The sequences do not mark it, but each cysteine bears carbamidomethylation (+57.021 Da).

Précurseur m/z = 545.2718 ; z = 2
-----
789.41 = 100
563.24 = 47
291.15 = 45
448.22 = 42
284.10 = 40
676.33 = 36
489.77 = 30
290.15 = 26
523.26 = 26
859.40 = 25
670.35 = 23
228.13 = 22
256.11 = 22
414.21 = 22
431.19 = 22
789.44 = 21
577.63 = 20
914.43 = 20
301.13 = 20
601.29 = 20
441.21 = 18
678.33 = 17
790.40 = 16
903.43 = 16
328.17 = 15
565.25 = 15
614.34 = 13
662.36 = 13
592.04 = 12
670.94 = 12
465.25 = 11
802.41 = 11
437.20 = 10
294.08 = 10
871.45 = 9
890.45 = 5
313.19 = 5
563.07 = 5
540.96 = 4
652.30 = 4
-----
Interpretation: WNILDTGN[Deamidated]R
Match confidence: 90%
Calculated monoisotopic mass: 1088.5251 Da; Precursor mass error: +3.6 ppm; Intensity explained: 42%; From protein: Polyribonucleotide nucleotidyltransferase (pnp, Q57A96); Residues: 309-317; Residues the ladder does not order: W1-N2, T6-G7, N8-R9
Peak labels:
* 789.41 = y(7)
* 563.24 = y(5)
* 448.22 = y(4)
* 284.10 = b(2)-NH3
* 676.33 = y(6)
* 290.15 = y(2)
* 414.21 = b(3)
* 431.19 = y(4)-NH3
* 301.13 = b(2)

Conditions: Source organism: Brucella abortus. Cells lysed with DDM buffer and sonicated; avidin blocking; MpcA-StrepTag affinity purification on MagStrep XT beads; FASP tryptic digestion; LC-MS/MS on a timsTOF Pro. Sample details: material: cell lysate; extract: Strep-tag affinity pull-down of MpcA (MagStrep XT beads). Digest: trypsin. These spectra were measured on timsTOF Pro.